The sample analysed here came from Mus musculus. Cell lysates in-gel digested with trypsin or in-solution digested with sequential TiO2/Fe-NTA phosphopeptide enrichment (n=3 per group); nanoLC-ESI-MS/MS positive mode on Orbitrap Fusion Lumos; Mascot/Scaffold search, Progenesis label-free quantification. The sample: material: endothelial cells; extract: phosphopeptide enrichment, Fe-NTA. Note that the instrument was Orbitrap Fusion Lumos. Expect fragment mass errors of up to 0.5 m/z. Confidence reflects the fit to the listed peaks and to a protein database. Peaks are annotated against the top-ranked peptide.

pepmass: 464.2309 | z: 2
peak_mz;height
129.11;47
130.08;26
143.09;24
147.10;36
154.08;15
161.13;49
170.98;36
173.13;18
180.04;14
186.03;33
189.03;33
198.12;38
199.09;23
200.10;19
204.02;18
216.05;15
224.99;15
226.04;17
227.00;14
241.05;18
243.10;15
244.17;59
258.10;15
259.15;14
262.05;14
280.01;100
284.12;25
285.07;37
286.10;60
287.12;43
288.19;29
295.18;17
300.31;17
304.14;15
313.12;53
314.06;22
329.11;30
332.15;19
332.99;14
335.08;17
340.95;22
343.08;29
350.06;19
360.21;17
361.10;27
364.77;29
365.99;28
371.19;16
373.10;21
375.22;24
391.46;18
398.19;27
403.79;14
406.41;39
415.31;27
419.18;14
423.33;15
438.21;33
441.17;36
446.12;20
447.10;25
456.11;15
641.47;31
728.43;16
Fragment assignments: y(1)-H2O (129.11), y(1) (147.10), a(2) (161.13), b(2)-H2O (170.98), b(2) (189.03), y(2) (244.17), b(3)-H2O (258.10), y(3)-H3PO4 (313.12), b(4)-H2O (371.19), precursor-H3PO4 2+ (415.31), y(4)-H3PO4 (441.17), y(6)-H3PO4 (641.47), y(7)-H3PO4 (728.43)
Ranking:
1. TSSIKS[+79.9663]PK - 90%
2. TSS[+79.9663]IKSPK - 5%
Elemental formula: C36H67N10O16P | Calculated monoisotopic mass: 926.4474 Da | Mass error: -0.2 ppm | Protein: LIM domain and actin-binding protein 1 (Lima1, Q9ERG0) | Position in protein: 597-604 | Taxon: Mus musculus | Neutral mass: 926.447 Da